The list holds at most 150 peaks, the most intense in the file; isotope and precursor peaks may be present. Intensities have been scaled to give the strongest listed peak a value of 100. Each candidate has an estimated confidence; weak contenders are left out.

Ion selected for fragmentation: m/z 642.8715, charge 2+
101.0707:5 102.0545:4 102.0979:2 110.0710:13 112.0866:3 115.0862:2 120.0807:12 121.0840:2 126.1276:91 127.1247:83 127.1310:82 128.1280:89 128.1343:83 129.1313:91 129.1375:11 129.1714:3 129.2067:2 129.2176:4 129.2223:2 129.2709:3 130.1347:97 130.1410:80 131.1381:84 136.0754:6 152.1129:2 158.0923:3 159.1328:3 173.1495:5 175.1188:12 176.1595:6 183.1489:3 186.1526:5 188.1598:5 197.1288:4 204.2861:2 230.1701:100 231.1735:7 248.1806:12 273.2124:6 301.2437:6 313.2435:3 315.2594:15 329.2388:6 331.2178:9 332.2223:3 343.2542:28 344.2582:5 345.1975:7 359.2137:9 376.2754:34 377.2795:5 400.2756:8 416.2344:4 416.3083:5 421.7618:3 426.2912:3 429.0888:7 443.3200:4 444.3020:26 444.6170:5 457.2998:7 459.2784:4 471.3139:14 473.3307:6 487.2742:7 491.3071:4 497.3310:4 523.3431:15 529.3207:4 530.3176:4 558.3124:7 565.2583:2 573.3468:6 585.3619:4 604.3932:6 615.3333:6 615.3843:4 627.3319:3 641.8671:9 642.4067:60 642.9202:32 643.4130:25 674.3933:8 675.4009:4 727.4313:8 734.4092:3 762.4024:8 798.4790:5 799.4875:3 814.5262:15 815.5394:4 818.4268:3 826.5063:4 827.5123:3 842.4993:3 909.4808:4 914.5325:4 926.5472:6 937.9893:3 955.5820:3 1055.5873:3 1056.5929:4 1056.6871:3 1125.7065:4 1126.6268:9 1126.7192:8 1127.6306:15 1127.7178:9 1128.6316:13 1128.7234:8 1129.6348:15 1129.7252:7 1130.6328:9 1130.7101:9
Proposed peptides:
1. (tmt)-EGAAGFFK(tmt) - very high, 99%
Chemical formula: C55[13C]8H95N11[15N]2O15 | Bonds covered: 7 of 7 | Precursor neutral mass: 1283.728 Da
Ions assigned: {"102.0545": "immonium E", "120.0807": "immonium F", "121.0840": "immonium F 13C", "126.1276": "tag reporter", "127.1247": "tag reporter", "127.1310": "tag reporter", "128.1280": "tag reporter", "128.1343": "tag reporter", "129.1313": "tag reporter", "129.1375": "tag reporter", "130.1347": "tag reporter", "130.1410": "tag reporter", "131.1381": "tag reporter", "230.1701": "whole tag", "231.1735": "whole tag 13C", "331.2178": "a1+", "332.2223": "a1+ 13C", "359.2137": "b1+", "376.2754": "y1+", "377.2795": "y1+ 13C", "416.2344": "b2+", "459.2784": "a3+", "487.2742": "b3+", "523.3431": "y2+", "530.3176": "a4+", "558.3124": "b4+", "615.3333": "b5+", "727.4313": "y4+", "734.4092": "a6+", "762.4024": "b6+", "798.4790": "y5+", "799.4875": "y5+ 13C", "909.4808": "b7+", "926.5472": "y7+"}

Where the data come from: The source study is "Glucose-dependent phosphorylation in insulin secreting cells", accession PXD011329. Sample: Rattus norvegicus. Sample details: strain: INS-1E; material: cell lysate; medium: Krebs-Ringer bicarbonate HEPES buffer; multiplexed conditions: high glucose 16.7 mM and low glucose 2.5 mM at 5, 30 and 60 min. The digest was prepared with trypsin. Instrument: LTQ Orbitrap Elite.